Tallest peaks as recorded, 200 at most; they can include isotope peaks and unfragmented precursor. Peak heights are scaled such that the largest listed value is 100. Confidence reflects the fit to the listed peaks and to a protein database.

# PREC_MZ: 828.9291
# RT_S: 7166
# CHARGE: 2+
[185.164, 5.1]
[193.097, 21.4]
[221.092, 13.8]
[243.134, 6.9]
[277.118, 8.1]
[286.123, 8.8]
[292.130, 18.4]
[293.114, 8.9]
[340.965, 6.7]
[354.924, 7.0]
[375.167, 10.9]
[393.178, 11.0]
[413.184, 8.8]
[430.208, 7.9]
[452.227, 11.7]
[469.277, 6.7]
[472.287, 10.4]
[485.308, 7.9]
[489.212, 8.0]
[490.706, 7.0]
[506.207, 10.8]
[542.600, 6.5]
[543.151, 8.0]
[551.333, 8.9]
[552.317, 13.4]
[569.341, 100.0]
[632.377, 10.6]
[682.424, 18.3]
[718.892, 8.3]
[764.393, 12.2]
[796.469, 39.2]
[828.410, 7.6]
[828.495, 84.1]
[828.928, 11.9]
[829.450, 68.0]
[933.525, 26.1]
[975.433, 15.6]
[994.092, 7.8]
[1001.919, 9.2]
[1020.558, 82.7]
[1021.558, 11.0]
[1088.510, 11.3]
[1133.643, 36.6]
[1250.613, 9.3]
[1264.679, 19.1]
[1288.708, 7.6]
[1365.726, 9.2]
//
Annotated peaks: 472.287 [y4], 569.341 [y5], 682.424 [y6], 796.469 [y7], 933.525 [y8], 1020.558 [y9], 1133.643 [y10], 1264.679 [y11], 1365.726 [y12], 718.892 [y13^2+], 221.092 [b2], 292.130 [b3], 393.178 [b4], 975.433 [b9], 1088.510 [b10], 551.333 [y5-18], 552.317 [y5-17], 375.167 [b4-18], 506.207 [b5-18], 193.097 [a2], 828.928 [p^2+], 452.227 [internal-ISHN], 1021.558 [y9 isotope]
Putative peptide: GYATMISHNIPPLSR, 99%
Mods: none | Elemental formula: C73H117N21O21S | Calculated monoisotopic mass: 1655.8454 Da | Precursor mass error: -1.0 ppm | Share of listed intensity explained: 61% | Bonds covered: 10 of 14 | Protein's organism: Chlorobaculum tepidum | Observed mass: 1655.844 Da

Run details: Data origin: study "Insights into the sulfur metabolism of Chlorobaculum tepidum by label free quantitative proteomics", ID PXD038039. The sample under study is from Chlorobaculum tepidum TLS. Recorded for this sample: material: whole cell lysate; time: 40 hours post incubation. Digestion: trypsin. Fragmentation | HCD.